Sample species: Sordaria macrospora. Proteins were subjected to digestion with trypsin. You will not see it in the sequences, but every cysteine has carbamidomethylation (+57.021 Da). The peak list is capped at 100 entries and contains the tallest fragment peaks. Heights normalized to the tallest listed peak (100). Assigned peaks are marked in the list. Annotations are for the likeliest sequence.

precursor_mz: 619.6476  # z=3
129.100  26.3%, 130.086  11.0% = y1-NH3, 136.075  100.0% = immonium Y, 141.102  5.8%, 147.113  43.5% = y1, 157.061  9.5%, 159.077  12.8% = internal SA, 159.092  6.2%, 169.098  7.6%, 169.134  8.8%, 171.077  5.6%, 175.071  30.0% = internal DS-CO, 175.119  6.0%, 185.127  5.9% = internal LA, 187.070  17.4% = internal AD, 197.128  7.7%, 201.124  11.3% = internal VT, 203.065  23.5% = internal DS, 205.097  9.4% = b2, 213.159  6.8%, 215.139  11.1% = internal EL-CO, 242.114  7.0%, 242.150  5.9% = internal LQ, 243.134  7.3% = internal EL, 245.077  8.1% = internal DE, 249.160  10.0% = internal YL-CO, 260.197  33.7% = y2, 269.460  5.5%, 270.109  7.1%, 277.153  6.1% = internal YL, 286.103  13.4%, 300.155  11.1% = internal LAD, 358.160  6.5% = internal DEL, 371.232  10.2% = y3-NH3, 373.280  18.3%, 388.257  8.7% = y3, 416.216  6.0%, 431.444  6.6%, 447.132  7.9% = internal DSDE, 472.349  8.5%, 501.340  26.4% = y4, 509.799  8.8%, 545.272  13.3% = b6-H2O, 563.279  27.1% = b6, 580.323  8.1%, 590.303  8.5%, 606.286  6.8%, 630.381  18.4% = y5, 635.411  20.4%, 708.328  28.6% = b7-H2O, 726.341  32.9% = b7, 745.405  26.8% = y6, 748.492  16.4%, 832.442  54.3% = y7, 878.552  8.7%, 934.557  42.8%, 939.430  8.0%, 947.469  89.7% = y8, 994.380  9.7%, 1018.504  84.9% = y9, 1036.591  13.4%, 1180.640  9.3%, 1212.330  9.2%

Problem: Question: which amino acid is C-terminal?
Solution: Lysine, symbol K.

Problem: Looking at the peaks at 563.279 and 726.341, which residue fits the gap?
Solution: Spacing 163.062 -> tyrosine (Y), residue mass 163.063.

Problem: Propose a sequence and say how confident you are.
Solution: {"FGVTSAYLADSDELQIK": "99%"}